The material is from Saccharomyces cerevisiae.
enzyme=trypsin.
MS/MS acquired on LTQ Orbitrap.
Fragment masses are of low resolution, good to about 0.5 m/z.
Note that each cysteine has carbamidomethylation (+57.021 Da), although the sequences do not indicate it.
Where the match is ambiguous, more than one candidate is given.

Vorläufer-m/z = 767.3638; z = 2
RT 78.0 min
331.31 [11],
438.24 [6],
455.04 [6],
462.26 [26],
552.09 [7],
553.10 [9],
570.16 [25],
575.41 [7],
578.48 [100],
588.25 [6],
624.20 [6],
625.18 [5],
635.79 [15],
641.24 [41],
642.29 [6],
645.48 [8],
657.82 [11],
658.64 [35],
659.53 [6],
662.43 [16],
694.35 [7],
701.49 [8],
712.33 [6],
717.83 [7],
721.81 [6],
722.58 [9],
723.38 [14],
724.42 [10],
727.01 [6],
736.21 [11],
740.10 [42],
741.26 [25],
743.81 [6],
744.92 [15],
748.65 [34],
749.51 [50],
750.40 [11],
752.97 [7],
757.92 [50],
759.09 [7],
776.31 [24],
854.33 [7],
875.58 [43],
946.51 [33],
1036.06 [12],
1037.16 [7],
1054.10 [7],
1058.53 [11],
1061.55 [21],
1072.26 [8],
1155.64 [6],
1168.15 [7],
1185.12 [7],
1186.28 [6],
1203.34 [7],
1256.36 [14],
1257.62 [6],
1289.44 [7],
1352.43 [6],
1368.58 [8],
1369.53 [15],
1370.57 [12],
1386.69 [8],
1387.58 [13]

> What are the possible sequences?
EDNNDAVNSIMALK
Conf.: confident

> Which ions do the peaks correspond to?
| m/z | ion |
|---|---|
| 757.92 | precursor-H2O++ |
| 875.58 | y8+ |
| 641.24 | b6-H2O+ |
| 946.51 | y9+ |
| 462.26 | y4+ |
| 570.16 | b5-H2O+ |
| 776.31 | y7+ |
| 1061.55 | y10+ |
| 662.43 | y6+ |
| 1369.53 | b13-H2O+ |
| 1387.58 | b13+ |
| 331.31 | y3+ |
| 1386.69 | y13-H2O+ |
| 854.33 | b8-H2O+ |
| 575.41 | y5+ |
| 1203.34 | b11+ |
| 455.04 | b4-H2O+ |
| 438.24 | y8++ |
| 1257.62 | b12-NH3+ |

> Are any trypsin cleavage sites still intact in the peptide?
No site was missed.

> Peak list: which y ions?
y3, y4, y5, y6, y7, y8, y9 and y10.